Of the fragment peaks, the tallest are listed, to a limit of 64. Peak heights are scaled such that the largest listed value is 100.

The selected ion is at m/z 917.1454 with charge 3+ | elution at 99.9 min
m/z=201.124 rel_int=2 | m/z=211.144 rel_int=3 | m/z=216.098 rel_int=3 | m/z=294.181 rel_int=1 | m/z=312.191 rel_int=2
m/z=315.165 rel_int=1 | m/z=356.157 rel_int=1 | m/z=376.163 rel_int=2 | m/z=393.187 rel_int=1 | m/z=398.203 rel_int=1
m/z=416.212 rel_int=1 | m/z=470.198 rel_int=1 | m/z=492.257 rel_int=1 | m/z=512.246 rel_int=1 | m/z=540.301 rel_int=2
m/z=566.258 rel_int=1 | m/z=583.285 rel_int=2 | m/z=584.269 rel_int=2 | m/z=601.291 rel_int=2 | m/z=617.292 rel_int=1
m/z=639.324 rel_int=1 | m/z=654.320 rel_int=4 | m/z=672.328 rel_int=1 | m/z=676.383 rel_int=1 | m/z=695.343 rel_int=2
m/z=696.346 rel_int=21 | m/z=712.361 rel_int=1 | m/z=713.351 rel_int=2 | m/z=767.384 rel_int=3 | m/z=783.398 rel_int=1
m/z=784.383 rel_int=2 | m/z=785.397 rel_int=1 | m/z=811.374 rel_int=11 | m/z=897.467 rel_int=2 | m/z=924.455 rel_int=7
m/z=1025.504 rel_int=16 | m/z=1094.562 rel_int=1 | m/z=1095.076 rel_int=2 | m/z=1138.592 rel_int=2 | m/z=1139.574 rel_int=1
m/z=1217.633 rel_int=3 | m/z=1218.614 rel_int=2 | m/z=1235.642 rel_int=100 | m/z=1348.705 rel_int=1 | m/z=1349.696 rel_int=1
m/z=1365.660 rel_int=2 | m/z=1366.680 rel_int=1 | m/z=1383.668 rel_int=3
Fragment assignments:
b2: 201.124
internal IP: 211.144
internal NT: 216.098
internal TIP-H2O: 294.181
internal TIP: 312.191
b3: 315.165
y2-NH3: 376.163
y2: 393.187
b4-H2O: 398.203
b4: 416.212
y3: 492.257
b5-H2O: 512.246
internal PITLD: 540.301
b6: 617.292
y4: 639.324
y5: 696.346
b7-H2O: 712.361
b7-NH3: 713.351
b8-H2O: 783.398
b8-NH3: 784.383
y6: 811.374
b9-NH3: 897.467
y7: 924.455
y8: 1025.504
y9: 1138.592
y10-H2O: 1217.633
y10-NH3: 1218.614
y10: 1235.642
Putative peptide: SLNTNSIALNTGNTIPITLDGFVW(+31.99)R (0.90)
Mods: dioxidation on W24
Chemical formula: C121H193N33O40
Precursor mass error: +2.2 ppm
Share of listed intensity explained: 85%
Bonds covered: 13 of 24
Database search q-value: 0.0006
Protein: laccase (SMACR_06098, A0A8S8ZT16)
Residues: 395-419
Observed mass: 2748.414 Da
Residues the ladder does not order: S1-L2, N5-S6, I7-I15, W24-R25

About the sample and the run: The sample comes from Sordaria macrospora. Sample conditions: strain: R19027 (wild type); genotype: wild type; genome: PRJNA391581; material: mycelium; time: 7 days; medium: BMM liquid medium; method: trypsin digestion, pH 8. The proteins were cleaved with trypsin.